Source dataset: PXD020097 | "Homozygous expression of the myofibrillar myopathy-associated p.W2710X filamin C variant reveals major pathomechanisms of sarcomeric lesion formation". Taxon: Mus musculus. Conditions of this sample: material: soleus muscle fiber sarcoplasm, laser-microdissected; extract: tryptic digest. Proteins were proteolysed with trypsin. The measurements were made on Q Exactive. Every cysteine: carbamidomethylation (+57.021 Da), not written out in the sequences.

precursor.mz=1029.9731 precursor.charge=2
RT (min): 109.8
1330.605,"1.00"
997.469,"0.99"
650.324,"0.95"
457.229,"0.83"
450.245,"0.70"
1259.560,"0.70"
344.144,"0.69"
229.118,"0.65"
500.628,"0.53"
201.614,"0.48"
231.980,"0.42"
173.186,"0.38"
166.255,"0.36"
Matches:
1. (+27.99)-TVDLSGQAFDEAFAEFQR (35%)
What each peak is: b2 (229.118) | b3 (344.144) | y3 (450.245) | b4 (457.229) | y5 (650.324) | y8 (997.469) | y10 (1259.560) | y11 (1330.605)